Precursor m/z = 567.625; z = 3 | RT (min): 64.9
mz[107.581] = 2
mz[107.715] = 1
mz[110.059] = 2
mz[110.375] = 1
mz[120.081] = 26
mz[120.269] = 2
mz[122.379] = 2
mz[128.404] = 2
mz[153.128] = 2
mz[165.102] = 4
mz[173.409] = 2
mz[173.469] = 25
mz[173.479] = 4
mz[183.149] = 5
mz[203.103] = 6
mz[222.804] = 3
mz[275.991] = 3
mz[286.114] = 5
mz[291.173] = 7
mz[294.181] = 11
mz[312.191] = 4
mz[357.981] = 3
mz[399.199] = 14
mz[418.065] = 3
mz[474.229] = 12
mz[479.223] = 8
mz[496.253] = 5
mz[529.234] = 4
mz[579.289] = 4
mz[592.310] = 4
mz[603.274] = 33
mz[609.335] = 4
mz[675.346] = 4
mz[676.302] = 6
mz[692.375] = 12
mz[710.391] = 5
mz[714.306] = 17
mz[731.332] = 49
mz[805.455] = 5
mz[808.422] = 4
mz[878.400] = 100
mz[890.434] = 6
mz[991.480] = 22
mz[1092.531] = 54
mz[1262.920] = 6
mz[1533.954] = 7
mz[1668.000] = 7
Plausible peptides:
* INGNPITIFQERDPS [99%]
Cleavages seen: 10 of 14
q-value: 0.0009
Species: Homo sapiens
Observed mass: 1699.853 Da
Order not shown by the fragments: I1-N4, P14-S15
Fragment annotation: y2 (203.103) | y4 (474.229) | y5 (603.274) | y6 (731.332) | y7 (878.400) | y8 (991.480) | y9 (1092.531) | b4 (399.199) | b5 (496.253) | b6 (609.335) | b7 (710.391) | b12++ (692.375) | y6-NH3 (714.306) | b5-NH3 (479.223) | b6-NH3 (592.310) | b8-H2O (805.455) | NGN internal (286.114) | PIT-H2O internal (294.181) | PIT internal (312.191) | QERD internal (529.234) | immonium F (120.081)

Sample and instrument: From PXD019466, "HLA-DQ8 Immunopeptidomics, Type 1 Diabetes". The sample was taken from Homo sapiens. Sample conditions: material: B lymphoblastoid cells (EBV-transformed), HLA-DQ8 immunopurified peptides; extract: anti-HLA-DQ immunoaffinity, acid elution. No protease was added before measurement. Note that the instrument was Orbitrap Fusion.